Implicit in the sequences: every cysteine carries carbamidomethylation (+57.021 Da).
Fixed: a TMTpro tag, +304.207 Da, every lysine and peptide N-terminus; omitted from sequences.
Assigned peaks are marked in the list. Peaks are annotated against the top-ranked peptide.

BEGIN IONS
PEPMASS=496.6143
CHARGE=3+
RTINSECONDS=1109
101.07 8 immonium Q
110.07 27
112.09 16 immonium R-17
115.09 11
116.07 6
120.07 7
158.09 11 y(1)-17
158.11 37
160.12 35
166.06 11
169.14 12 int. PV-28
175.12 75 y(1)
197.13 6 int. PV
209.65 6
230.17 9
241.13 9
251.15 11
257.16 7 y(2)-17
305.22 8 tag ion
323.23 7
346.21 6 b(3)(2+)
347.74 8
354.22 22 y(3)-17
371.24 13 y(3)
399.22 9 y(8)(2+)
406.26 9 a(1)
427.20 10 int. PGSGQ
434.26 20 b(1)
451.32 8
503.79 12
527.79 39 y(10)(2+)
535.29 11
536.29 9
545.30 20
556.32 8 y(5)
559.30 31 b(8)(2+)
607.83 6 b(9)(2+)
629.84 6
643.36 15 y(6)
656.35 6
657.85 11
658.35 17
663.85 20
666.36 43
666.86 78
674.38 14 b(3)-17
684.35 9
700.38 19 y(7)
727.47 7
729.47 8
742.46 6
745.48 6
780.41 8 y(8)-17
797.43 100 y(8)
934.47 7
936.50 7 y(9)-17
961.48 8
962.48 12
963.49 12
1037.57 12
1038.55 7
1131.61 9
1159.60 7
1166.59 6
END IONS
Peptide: ETRPGSGQPVR (prob. 99%)
Mass error: +2.3 ppm
Matched intensity: 47%
Protein match: Putative protein-lysine deacylase ABHD14B (Abhd14b, Q8VCR7)
Protein's organism: Mus musculus
Residues whose order the peaks leave open: T2-R3, G7-Q8

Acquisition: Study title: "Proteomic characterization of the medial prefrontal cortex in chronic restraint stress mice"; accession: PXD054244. Sampled organism(s): Mus musculus. Recorded for this sample: material: medial prefrontal cortex. The peptides come from proteins digested with trypsin. Instrument used: Orbitrap Fusion Lumos.